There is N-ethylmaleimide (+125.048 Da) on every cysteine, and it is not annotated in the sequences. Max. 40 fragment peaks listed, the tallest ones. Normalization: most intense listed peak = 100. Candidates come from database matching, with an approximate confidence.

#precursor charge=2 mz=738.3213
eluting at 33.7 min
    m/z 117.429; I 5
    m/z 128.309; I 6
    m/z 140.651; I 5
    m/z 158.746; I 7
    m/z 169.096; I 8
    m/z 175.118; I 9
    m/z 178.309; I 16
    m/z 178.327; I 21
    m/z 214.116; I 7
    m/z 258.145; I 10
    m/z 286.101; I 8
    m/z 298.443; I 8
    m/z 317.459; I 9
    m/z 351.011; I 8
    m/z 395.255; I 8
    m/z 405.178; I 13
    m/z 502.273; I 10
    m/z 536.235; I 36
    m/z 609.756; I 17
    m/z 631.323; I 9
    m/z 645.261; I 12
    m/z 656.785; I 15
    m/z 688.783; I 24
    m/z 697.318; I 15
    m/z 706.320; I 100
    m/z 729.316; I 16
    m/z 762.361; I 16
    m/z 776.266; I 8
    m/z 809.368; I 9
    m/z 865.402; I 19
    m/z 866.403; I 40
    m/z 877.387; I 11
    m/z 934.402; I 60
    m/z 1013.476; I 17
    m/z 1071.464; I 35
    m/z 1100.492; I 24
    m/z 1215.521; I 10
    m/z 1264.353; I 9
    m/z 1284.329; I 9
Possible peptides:
* VSAM(ox)HGDMEQAQR: very high
Mods: oxidation on M4; Elemental formula: C57H94N20O22S2; Neutral mass: 1474.628 Da; Residues the ladder does not order: Q10-Q12
Matched peaks:
169.096 → b2-H2O
175.118 → y1
258.145 → b3
405.178 → b4
502.273 → y4
536.235 → y9++
609.756 → y10++
631.323 → y5
645.261 → y11++
656.785 → y12-CH4SO++
688.783 → y12++
706.320 → p-CH4SO++
729.316 → p-H2O++
762.361 → y6
877.387 → y7
934.402 → y8
1071.464 → y9

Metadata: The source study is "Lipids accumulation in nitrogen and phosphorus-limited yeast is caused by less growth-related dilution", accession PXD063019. The study's record names Yarrowia lipolytica and Rhodotorula toruloides. Sample details: strain: IFO0880; material: cells; method: label-free data-dependent acquisition, Orbitrap Fusion Lumos. The protease here was trypsin. The spectra were recorded with HCD fragmentation.